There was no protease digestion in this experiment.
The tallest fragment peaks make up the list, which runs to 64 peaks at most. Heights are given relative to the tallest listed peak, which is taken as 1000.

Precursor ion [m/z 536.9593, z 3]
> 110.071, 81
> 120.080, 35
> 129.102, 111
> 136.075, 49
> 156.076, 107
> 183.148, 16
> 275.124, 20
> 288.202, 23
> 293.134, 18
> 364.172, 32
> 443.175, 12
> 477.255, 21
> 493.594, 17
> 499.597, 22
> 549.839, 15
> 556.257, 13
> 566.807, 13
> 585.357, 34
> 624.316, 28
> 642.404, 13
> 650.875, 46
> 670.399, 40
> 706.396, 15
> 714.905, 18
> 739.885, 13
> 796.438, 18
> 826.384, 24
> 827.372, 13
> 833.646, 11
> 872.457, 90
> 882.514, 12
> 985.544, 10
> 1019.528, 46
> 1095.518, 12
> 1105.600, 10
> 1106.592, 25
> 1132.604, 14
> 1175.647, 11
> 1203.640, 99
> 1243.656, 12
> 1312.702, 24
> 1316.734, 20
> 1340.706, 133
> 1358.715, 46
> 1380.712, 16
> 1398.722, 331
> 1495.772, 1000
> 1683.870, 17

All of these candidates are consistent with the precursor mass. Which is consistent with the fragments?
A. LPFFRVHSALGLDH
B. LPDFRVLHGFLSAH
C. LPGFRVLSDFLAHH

C; LPGFRVLSDFLAHH.

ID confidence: 99%
Marked peaks: imm(H) 110.071; imm(F) 120.080; y1 156.076; a2 183.148; y2-H2O 275.124; y2 293.134; y3 364.172; y4 477.255; b10++ 566.807; y5 624.316; a6 642.404; b6 670.399; y13-NH3++ 739.885; y7 826.384; b9 985.544; b10 1132.604; b12 1316.734; y12-H2O 1380.712; y12 1398.722; y13 1495.772